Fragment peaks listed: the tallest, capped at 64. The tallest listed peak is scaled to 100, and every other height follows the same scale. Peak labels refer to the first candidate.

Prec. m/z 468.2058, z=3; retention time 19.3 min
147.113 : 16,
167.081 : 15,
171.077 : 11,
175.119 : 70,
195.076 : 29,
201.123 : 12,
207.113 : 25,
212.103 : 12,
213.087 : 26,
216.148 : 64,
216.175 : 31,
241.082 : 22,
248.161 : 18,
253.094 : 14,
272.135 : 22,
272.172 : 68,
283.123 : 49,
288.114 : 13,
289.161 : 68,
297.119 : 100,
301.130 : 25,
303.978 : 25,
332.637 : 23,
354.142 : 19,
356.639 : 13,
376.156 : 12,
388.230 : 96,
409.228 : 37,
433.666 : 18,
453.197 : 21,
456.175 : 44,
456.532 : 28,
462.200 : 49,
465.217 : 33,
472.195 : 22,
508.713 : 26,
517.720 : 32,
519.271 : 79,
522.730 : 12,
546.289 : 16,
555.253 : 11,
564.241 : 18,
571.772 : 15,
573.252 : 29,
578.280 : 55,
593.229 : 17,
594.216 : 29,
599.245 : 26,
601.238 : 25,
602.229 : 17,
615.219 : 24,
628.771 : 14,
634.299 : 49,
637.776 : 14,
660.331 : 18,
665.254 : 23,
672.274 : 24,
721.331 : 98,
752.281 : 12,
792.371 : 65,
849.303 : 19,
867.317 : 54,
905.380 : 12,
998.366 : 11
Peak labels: {"y1 +R": 175.119, "y2 +N": 289.161, "y3 +V": 388.230, "y4 +M": 519.271, "y5 +D": 634.299, "y6 +S": 721.331, "y7 +A": 792.371, "y8^2+ +H": 465.217, "y9^2+ +D": 522.730, "y10^2+ +T": 573.252, "y11^2+ +E": 637.776, "y2-NH3": 272.135, "y11-H2O^2+": 628.771, "b2-NH3": 241.082, "b4-H2O": 456.175, "b5-H2O": 593.229, "b5-NH3": 594.216, "b5-H2O^2+": 297.119, "b6-NH3": 665.254, "b6-H2O^2+": 332.637, "b7-NH3": 752.281, "b7-H2O^2+": 376.156, "b8-NH3": 867.317, "b8-H2O^2+": 433.666, "precursor-H2O^3+": 462.200, "int DH": 253.094, "int TDH": 354.142}
What it could be:
  QETDHASDMVNR | firm, 99%
Calculated monoisotopic mass: 1401.5943 Da
Share of listed intensity explained: 54%
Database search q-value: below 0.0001
Species: Bos taurus
Residues whose order the peaks leave open: none
Probably mixed in: HYNGEAYEDDEHHPR (4+, m/z 467.94): y2 272.172, b2 301.130, y3 409.228, b4 472.195, y4 546.289, b5 601.238, b6 672.274

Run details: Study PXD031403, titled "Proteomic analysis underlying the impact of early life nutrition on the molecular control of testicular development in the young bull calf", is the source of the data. Derived from Bos taurus. Digestion enzyme: trypsin. Measured on Q Exactive (HCD).